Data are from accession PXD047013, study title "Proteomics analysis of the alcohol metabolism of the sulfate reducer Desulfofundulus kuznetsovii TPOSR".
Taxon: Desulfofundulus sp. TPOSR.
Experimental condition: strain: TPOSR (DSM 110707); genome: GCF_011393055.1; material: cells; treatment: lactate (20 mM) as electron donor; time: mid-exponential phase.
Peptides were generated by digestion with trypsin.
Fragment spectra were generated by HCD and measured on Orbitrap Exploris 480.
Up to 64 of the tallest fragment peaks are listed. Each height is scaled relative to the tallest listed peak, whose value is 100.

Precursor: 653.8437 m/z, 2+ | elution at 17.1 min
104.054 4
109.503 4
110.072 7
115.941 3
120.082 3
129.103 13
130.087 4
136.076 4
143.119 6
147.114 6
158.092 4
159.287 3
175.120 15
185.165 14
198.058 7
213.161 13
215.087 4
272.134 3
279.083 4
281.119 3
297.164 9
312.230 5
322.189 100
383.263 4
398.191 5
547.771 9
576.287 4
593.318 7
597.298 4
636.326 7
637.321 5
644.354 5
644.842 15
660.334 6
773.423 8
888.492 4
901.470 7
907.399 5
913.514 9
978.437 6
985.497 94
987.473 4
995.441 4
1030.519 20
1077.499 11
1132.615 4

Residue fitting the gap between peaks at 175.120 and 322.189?
The gap comes to 147.069. The residue that fits is phenylalanine (F), residue mass 147.068.

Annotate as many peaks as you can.
175.120,y1 +R
322.189,y2 +F
593.318,y4 +RD
398.191,y6++ +SD
547.771,y9++ +VAE
597.298,y10++ +V
213.161,b2 +IV
312.230,b3 +V
383.263,b4 +A
985.497,b9
158.092,y1-NH3
576.287,y4-NH3
907.399,y7-NH3
978.437,y8-NH3
1077.499,y9-NH3
185.165,a2
644.842,parent-H2O++
272.134,int(DR)
120.082,imm F

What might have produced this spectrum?
#1 IVVAESDRDFR (confidence 99%)

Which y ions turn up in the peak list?
y1, y2, y4, y6, y9 and y10.

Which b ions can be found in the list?
b2, b3, b4 and b9.

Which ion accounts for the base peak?
What appears at m/z 322.189 is y2, namely the last 2 residues (FR), charge 1+.

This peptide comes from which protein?
Stage 0 sporulation protein A homolog (SAMN02745219_02630, A0A1M6JK76, Desulfofundulus thermosubterraneus), residues 6 to 16.